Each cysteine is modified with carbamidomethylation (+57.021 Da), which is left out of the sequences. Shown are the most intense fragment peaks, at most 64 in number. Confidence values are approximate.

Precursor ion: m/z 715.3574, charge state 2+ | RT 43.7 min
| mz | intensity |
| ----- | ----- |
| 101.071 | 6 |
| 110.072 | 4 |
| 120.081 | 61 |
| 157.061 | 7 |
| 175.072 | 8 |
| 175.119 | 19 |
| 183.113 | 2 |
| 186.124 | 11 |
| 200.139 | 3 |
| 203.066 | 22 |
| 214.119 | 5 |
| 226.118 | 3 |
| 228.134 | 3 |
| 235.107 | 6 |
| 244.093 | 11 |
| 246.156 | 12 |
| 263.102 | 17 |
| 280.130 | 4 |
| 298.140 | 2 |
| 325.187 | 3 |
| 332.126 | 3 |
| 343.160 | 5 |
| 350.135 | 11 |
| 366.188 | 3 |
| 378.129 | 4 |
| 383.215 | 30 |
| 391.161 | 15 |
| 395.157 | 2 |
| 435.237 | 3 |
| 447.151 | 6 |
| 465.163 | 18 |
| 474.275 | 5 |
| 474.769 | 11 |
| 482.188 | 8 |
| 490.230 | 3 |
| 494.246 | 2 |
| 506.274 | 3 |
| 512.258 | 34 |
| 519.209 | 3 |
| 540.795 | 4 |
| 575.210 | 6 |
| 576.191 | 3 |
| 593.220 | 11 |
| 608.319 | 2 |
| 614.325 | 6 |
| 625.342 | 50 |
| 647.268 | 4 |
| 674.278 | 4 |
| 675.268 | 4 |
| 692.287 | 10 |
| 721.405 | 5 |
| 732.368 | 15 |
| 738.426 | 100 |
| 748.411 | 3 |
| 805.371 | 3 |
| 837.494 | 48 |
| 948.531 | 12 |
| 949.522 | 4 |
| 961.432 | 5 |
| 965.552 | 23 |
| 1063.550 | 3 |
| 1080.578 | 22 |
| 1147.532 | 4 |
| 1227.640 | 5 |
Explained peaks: immonium Q (101.071) | immonium H (110.072) | immonium F (120.081) | a2 (175.072) | y1 (175.119) | internal QV-28 (200.139) | b2 (203.066) | internal QV (228.134) | internal DF-28 (235.107) | internal DQ (244.093) | y2 (246.156) | internal DF (263.102) | b3-18 (332.126) | internal DQV (343.160) | b3 (350.135) | y3-17 (366.188) | internal DFD (378.129) | y3 (383.215) | internal FDQ (391.161) | b4-18 (447.151) | b4 (465.163) | y8-18^2 (474.275) | y8-17^2 (474.769) | internal FDQV (490.230) | y4-18 (494.246) | y4 (512.258) | y9^2 (540.795) | b5-18 (575.210) | b5-17 (576.191) | b5 (593.220) | y5-17 (608.319) | y10^2 (614.325) | y5 (625.342) | b6-18 (674.278) | b6-17 (675.268) | b6 (692.287) | y6-17 (721.405) | y6 (738.426) | b7 (805.371) | y7 (837.494) | y8-17 (948.531) | y8 (965.552) | y9-17 (1063.550) | y9 (1080.578) | y10 (1227.640)
Potential peptides:
  SDFDQVLLEHAR [0.99]
Modifications: none
Formula: C62H96N18O21
Calculated monoisotopic mass: 1428.6997 Da
Mass error: +0.4 ppm
Share of listed intensity explained: 88%
Backbone bonds with an ion: 10 of 11
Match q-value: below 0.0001
Protein: Halogenase (FRAAL4634, Q0RGW0)

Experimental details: Source species: Frankia alni ACN14a. The sample: strain: ACN14a. Protease for the digest: trypsin. MS instrument: Q Exactive.